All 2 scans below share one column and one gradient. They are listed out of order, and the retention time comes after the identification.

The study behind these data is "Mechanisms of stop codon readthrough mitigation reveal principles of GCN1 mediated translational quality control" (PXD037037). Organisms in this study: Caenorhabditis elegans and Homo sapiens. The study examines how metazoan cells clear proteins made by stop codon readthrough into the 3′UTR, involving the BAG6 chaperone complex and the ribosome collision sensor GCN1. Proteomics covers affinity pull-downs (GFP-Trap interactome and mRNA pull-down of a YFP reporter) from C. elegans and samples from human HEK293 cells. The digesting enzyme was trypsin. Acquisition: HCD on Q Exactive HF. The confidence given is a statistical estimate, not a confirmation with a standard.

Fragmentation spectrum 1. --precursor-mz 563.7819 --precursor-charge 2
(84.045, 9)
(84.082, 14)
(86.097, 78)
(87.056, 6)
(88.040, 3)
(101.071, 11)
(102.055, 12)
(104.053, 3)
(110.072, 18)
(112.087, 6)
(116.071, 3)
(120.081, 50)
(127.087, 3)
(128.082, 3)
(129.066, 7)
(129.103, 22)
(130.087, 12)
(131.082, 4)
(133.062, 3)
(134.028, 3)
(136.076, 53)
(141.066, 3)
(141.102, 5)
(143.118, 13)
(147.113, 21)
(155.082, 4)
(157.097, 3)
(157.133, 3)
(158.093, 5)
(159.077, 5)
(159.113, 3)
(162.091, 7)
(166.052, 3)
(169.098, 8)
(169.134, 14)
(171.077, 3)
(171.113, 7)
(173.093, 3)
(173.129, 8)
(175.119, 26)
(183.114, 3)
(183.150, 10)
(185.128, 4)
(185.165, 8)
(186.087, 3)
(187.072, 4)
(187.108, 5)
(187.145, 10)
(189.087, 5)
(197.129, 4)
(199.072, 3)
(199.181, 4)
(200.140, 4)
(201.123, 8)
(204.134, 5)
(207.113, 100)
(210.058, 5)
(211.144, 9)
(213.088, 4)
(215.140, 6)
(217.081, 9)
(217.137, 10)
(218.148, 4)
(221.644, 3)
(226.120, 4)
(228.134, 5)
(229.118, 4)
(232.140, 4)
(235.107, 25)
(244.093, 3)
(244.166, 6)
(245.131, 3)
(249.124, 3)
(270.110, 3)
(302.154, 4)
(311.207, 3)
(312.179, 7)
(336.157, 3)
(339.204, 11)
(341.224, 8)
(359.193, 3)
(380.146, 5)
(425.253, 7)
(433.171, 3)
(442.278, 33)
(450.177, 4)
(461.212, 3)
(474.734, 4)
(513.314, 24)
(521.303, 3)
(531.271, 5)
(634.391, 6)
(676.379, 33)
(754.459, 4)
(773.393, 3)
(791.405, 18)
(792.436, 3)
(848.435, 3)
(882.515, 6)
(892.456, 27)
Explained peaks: 175.119 [y1+ +R], 232.140 [y2+ +G], 442.278 [y4+ +PL], 513.314 [y5+ +A], 676.379 [y6+ +Y], 791.405 [y7+ +D], 892.456 [y8+ +T], 235.107 [b2+ +SF], 336.157 [b3+ +T], 158.093 [y1-NH3+], 425.253 [y4-NH3+], 773.393 [y7-H2O+], 433.171 [b4-H2O+], 207.113 [a2+], 141.102 [internal AP-CO], 143.118 [internal LG-CO], 169.098 [internal AP], 171.113 [internal LG], 183.150 [internal PL-CO], 189.087 [internal TD-CO], 199.072 [internal TD-H2O], 211.144 [internal PL], 217.081 [internal TD], 249.124 [internal FT], 339.204 [internal APLG], 380.146 [internal TDY], 86.097 [imm(L/I)], 88.040 [imm(D)], 112.087 [imm(R-NH3)], 120.081 [imm(F)], 136.076 [imm(Y)]
Best candidate: SFTDYAPLGR - high
Recorded at 94.3 min

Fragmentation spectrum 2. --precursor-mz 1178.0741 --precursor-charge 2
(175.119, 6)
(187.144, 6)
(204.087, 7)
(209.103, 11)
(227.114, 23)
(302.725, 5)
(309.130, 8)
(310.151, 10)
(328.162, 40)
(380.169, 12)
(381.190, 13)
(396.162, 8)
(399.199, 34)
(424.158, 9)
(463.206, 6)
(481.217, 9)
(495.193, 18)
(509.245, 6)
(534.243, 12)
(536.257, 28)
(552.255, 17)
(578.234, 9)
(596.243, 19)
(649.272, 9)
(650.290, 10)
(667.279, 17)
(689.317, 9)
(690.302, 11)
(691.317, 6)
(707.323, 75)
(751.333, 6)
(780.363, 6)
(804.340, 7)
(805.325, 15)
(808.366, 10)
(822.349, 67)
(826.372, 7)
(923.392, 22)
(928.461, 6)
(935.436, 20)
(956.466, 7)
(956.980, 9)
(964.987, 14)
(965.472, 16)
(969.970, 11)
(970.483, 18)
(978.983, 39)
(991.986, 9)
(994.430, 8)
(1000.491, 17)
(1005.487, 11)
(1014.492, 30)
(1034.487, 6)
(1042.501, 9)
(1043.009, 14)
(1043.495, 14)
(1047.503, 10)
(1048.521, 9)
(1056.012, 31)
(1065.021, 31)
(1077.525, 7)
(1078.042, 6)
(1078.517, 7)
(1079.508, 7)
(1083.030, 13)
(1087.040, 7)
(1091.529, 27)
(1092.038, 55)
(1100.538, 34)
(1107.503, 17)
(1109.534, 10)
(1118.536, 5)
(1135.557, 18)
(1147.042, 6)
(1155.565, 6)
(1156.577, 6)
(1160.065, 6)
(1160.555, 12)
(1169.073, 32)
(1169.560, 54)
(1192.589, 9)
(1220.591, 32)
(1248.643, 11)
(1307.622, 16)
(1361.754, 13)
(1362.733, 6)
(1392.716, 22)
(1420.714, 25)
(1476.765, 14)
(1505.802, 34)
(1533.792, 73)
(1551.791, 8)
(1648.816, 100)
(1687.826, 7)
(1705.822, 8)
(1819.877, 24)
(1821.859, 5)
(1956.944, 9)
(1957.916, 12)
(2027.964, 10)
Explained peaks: 227.114 [y2+ +AH], 328.162 [y3+ +T], 399.199 [y4+ +A], 536.257 [y5+ +H], 650.290 [y6+ +N], 707.323 [y7+ +G], 822.349 [y8+ +N(deam)], 935.436 [y9+ +I], 1048.521 [y10+ +I], 1135.557 [y11+ +S], 1248.643 [y12+ +L], 1092.038 [y21++], 808.366 [b8+], 923.392 [b9+ +D], 994.430 [b10+ +A], 1107.503 [b11+ +L], 1220.591 [b12+ +L], 1307.622 [b13+ +S], 1420.714 [b14+ +I], 1533.792 [b15+ +I], 1648.816 [b16+ +N(deam)], 1705.822 [b17+ +G], 1819.877 [b18+ +N], 1956.944 [b19+ +H], 978.983 [b19++], 2027.964 [b20+ +A], 1014.492 [b20++], 1065.021 [b21++ +T], 1100.538 [b22++ +A], 209.103 [y2-H2O+], 310.151 [y3-H2O+], 381.190 [y4-H2O+], 689.317 [y7-H2O+], 690.302 [y7-NH3+], 804.340 [y8-H2O+], 805.325 [y8-NH3+], 1118.536 [y11-NH3+], 1083.030 [y21-H2O++], 1687.826 [b17-H2O+], 969.970 [b19-H2O++], 1005.487 [b20-H2O++], 1056.012 [b21-H2O++], 1091.529 [b22-H2O++], 780.363 [a8+], 1079.508 [a11+], 1192.589 [a12+], 1392.716 [a14+], 1505.802 [a15+], 1169.073 [precursor-H2O++], 1169.560 [precursor-NH3++], 309.130 [internal GNH], 380.169 [internal GNHA], 424.158 [internal N(deam)GNH]
Best candidate: GDTSGAYRDALLSIIN(deam)GNHATAH - high
Recorded at 126.2 min